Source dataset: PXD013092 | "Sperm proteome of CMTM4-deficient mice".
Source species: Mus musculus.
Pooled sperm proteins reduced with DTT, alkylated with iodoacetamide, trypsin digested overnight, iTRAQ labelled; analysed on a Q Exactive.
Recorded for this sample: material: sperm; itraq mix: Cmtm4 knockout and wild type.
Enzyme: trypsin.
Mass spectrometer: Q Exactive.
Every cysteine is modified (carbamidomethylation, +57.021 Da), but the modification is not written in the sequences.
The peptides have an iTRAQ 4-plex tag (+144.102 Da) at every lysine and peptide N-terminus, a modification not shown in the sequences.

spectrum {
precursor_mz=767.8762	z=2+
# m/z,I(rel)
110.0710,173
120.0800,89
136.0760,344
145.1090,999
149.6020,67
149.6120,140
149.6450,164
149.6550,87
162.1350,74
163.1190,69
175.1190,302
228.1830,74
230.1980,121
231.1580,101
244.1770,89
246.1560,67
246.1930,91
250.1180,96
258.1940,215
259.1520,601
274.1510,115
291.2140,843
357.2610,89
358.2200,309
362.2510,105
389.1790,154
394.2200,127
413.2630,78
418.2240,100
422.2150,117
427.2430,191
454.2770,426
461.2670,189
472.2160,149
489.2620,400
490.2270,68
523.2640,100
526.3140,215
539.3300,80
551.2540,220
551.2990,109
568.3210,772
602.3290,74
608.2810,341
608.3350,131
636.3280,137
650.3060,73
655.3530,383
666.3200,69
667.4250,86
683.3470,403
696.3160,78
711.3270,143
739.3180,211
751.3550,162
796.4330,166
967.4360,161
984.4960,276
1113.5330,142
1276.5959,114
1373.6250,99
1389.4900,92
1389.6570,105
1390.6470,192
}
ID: NYEGMIDNYK (99%)
Modified residues: only the fixed ones; Elemental formula: C62[13C]6H103N15[15N]2O21S; Share of listed intensity explained: 54%; Backbone bonds with an ion: 9 of 9; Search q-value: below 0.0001; Protein match: Outer dense fiber protein 2 (Odf2, A3KGV1); Observed mass: 1533.738 Da
Assigned peaks:
136.0760  imm(Y)
145.1090  whole tag
231.1580  a1
259.1520  b1
291.2140  y1
394.2200  a2
422.2150  b2
454.2770  y2
523.2640  a3
551.2540  b3
551.2990  y3-NH3
568.3210  y3
608.2810  b4
666.3200  y4-NH3
683.3470  y4
711.3270  a5
739.3180  b5
796.4330  y5
967.4360  b7
984.4960  y7
1113.5330  y8
1276.5959  y9